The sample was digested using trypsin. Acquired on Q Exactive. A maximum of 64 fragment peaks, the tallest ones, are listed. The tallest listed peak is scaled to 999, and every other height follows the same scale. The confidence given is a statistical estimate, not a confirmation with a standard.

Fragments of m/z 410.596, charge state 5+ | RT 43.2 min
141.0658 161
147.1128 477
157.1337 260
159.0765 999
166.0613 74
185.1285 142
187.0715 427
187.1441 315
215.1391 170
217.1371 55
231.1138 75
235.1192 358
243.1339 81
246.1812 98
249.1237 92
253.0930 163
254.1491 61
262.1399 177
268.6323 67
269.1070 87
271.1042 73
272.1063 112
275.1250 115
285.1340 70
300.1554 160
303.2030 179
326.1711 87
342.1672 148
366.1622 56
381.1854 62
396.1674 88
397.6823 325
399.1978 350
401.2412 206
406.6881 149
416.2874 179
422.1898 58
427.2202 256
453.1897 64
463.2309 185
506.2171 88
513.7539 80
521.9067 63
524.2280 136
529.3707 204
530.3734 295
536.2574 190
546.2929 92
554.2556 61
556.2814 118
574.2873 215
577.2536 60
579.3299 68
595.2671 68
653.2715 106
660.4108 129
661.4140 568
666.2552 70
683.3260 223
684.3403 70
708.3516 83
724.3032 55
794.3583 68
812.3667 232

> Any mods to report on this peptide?
No.

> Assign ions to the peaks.
- 147.11: y1
- 262.14: y2
- 399.20: y3
- 536.26: y4
- 268.63: y4^2+
- 683.33: y5
- 342.17: y5^2+
- 812.37: y6
- 406.69: y6^2+
- 463.23: y7^2+
- 513.75: y8^2+
- 187.07: b2
- 300.16: b3
- 381.19: y3-18
- 794.36: y6-18
- 397.68: y6-18^2+
- 159.08: a2
- 157.13: int(AL-28)
- 185.13: int(AL)
- 187.14: int(TL-28)
- 215.14: int(TL)
- 235.12: int(PH)
- 243.13: int(LE)
- 253.09: int(HD)
- 269.11: int(HM)
- 275.13: int(HH)
- 285.13: int(FH)
- 366.16: int(PHM)
- 453.19: int(PHMS)
- 524.23: int(PHMSA)
- 653.27: int(PHMSAE)

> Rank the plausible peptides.
#1 DALAPHMSAETLEFHHDK	almost certain, 99%
Another precursor seems to contribute: GTMLLGVK, 2+, precursor 409.74. Ions: y2 246.18, y3 303.20, y4 416.29, y5 529.37, y6 660.41